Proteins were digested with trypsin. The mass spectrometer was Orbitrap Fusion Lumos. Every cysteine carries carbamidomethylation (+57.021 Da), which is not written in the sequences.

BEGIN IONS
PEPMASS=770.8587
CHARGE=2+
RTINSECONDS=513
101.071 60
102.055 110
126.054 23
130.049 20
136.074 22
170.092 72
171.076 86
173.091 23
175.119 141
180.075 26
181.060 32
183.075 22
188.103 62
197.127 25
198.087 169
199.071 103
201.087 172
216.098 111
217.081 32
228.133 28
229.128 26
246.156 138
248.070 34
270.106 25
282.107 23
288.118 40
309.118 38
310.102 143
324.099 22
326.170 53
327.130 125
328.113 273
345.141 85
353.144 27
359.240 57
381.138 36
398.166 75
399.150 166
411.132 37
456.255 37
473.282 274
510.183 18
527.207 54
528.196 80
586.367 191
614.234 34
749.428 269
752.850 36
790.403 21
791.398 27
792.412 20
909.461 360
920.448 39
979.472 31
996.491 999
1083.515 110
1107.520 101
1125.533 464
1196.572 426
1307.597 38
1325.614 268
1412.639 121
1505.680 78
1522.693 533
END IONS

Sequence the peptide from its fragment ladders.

The 2+ precursor ion, m/z 770.8587, has neutral mass 1539.703 Da.

Stepping through the y ions from the C-terminus, beginning from water plus a proton (19.018):
y1 175.119: +156.101 = R
y2 246.156: +71.037 = A
y3 359.240: +113.084 = L/I
y4 473.282: +114.042 = N
y5 586.367: +113.085 = L/I
y6 749.428: +163.061 = Y
y7 909.461: +160.033 = C(+57.02)
y8 996.491: +87.030 = S
y9 1125.533: +129.042 = E
y10 1196.572: +71.039 = A
y11 1325.614: +129.042 = E
y12 1412.639: +87.025 = S
Subtracting the last y ion from MH+: 128.07 = Q

Here is the b series, read from the N-terminus and starting from a proton (1.007):
b2 216.098: +215.091 = maybe N + T, or Q + S; order not shown
b3 345.141: +129.043 = E

The peptide that matches is QSEAESCYINIAR, with a calculated mass of 1539.699 Da. The ladders do not distinguish L from I.

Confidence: 99%
Assignments: a1 (101.071), imm E (102.055), imm Y (136.074), EA-CO internal (173.091), y1 (175.119), EA-H2O internal (183.075), a2 (188.103), b2-H2O (198.087), b2-NH3 (199.071), EA internal (201.087), b2 (216.098), SE internal (217.081), IN internal (228.133), y2-NH3 (229.128), y2 (246.156), SC internal (248.070), SEA-H2O internal (270.106), SEA internal (288.118), CY internal (324.099), b3-H2O (327.130), b3-NH3 (328.113), b3 (345.141), y3 (359.240), b4-H2O (398.166), b4-NH3 (399.150), SCY internal (411.132), y4-NH3 (456.255), y4 (473.282), b5-H2O (527.207), b5-NH3 (528.196), y5 (586.367), y6 (749.428), y7 (909.461), y8-NH3 (979.472), y8 (996.491), y9-H2O (1107.520), y9 (1125.533), y10 (1196.572), y11-H2O (1307.597), y11 (1325.614), y12 (1412.639)